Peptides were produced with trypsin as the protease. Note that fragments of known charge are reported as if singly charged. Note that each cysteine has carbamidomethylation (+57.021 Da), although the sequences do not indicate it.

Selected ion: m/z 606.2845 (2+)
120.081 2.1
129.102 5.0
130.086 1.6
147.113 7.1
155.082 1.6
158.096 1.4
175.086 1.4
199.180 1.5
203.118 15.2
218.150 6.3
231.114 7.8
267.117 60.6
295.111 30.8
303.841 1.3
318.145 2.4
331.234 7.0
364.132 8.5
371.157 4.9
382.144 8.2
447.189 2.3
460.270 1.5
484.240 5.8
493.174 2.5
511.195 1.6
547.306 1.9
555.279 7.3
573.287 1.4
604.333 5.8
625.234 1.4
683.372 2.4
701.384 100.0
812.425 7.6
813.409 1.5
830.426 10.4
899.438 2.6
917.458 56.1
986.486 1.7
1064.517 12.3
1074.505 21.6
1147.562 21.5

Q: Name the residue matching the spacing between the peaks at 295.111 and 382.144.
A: A residue mass of 87.032, that of serine (S), matches the observed gap of 87.033.

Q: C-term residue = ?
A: K = lysine.

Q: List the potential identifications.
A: M(ox)FSEPGSELAK, probability 99%

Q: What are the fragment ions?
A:
701.384  y7
267.117  a2
917.458  y9
295.111  b2
1064.517  y10
830.426  y8
364.132  b3-H2O
382.144  b3
231.114  b2-CH4SO
555.279  int. PGSELA
147.113  y1
331.234  y3
218.150  y2
484.240  int. PGSEL
604.333  y6
129.102  y1-H2O
371.157  int. SEPG
899.438  y9-H2O
493.174  b4-H2O
683.372  y7-H2O
318.145  b3-CH4SO
447.189  b4-CH4SO
120.081  F immonium
547.306  y5
155.082  int. PG
130.086  y1-NH3

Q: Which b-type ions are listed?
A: b2 and b3.